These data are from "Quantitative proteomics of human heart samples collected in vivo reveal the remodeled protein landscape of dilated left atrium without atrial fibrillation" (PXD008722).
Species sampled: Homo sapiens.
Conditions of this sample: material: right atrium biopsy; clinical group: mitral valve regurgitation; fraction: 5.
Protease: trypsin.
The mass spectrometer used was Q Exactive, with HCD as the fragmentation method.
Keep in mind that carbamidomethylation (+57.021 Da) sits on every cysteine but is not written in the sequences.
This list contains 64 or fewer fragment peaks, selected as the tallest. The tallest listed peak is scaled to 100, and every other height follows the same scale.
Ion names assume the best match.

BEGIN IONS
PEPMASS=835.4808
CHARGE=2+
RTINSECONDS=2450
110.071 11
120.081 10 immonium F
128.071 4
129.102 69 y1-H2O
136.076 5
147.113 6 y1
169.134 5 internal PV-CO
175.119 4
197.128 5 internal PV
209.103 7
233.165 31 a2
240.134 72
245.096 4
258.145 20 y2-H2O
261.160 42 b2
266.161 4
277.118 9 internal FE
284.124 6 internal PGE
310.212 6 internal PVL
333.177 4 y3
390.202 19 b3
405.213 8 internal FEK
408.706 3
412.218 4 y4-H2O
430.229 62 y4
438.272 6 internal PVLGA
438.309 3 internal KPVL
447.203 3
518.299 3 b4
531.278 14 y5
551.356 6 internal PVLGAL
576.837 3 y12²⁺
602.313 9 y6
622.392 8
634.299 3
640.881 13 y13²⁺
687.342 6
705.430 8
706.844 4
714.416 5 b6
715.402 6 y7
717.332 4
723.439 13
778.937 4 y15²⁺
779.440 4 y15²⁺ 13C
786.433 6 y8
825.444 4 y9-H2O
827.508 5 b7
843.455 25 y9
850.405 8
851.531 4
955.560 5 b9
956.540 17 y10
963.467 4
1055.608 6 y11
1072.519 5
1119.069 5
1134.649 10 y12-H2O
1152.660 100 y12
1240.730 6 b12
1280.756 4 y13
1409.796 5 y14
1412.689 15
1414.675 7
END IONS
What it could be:
1) IFEKPVLGALATPGEK (confidence 0.99)
Monoisotopic mass: 1668.9451 Da
Matched intensity: 73%
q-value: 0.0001
Protein match: Transforming acidic coiled-coil-containing protein 2 (TACC2, O95359)
Residues: 1415-1430
Neutral mass: 1668.947 Da
Order not shown by the fragments: G14-E15